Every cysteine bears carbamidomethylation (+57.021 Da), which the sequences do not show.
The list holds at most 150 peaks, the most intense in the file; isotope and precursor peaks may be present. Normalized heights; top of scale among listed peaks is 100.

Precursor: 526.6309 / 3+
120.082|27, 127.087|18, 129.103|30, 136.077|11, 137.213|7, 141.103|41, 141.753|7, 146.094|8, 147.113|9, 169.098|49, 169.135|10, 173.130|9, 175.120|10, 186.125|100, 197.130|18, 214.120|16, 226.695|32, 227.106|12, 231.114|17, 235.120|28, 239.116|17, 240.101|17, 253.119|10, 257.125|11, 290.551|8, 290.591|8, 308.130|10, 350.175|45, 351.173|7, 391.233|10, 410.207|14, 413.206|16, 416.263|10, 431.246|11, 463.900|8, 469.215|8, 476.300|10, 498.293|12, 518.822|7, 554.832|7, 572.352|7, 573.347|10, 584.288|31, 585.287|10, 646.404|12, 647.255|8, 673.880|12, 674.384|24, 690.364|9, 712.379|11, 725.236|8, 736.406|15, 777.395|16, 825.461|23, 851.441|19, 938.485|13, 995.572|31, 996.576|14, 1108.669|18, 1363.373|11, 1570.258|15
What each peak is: [(136.077, "Imm-Y"), (186.125, "a2"), (214.120, "b2"), (253.119, "y2"), (350.175, "y3"), (476.300, "LKPH internal"), (498.293, "y9++"), (554.832, "y10++"), (584.288, "y5"), (585.287, "y5 isotope"), (674.384, "y12-NH3++"), (712.379, "y6"), (736.406, "b7-NH3"), (825.461, "y7"), (995.572, "y9"), (996.576, "y9 isotope"), (1108.669, "y10")]
Rank 1: NVQQIGILKPHPAY (confident)
Elemental formula: C73H116N20O19
Monoisotopic mass: 1576.8726 Da
Intensity explained: 38%
Bond coverage: 8 of 13
From protein: DNA-directed RNA polymerase, mitochondrial (POLRMT, O00411)
Position in protein: 614-627
Organism: Homo sapiens
Neutral mass: 1576.871 Da
Termini: one end was not made by the enzyme

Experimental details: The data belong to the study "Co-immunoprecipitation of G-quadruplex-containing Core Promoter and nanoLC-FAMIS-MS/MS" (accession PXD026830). Source organism: Homo sapiens. Sample conditions: strain: HEK293T; material: nuclear extract; extract: pull-down with biotinylated G4-containing core promoter DNA; treatment: vehicle (DMSO). The digest was prepared with trypsin. Note that the data were acquired on Orbitrap Exploris 480 with HCD fragmentation.